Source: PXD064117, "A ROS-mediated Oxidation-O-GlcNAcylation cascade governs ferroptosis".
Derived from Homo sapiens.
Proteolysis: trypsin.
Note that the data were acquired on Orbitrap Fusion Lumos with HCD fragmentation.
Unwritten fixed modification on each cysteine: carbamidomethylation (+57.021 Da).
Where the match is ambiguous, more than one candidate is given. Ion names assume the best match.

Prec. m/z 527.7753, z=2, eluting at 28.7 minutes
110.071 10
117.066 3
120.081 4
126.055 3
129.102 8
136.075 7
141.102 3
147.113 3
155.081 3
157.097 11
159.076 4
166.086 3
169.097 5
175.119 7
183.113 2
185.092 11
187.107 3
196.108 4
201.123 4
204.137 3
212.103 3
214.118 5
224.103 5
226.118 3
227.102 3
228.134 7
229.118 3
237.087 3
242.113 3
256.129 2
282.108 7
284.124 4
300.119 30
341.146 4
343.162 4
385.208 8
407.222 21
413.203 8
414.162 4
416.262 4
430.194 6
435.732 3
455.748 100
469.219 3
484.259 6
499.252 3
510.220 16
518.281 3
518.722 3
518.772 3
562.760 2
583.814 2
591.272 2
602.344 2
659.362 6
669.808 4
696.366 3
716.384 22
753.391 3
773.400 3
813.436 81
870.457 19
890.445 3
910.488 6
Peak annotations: 175.119: y_1 +R, 416.262: y_4 +AVA, 602.344: y_5 +W, 659.362: y_6 +G, 716.384: y_7 +G, 813.436: y_8 +P, 407.222: y_8(2+), 910.488: y_9 +P, 455.748: y_9(2+), 242.113: b_3 +GSP, 224.103: b_3-H2O, 117.066: a_2, 214.118: a_3, 518.772: prec-H2O(2+), 155.081: PG internal, 157.097: SP-CO internal, 185.092: SP internal, 212.103: PGG internal, 469.219: PGGWA internal
Rank 1: GSPPGGWAVAR (firm)
Mods: none
Monoisotopic mass: 1053.5356 Da
Matched intensity: 56%
Cleavages seen: 7 of 10
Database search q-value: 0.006
Protein match: Forkhead box protein K2 (FOXK2, Q01167)
Protein's organism: Homo sapiens
Observed mass: 1053.536 Da
Peptide ends: one end was not made by the enzyme
Stretches of unproven order: G1-S2, A8-A10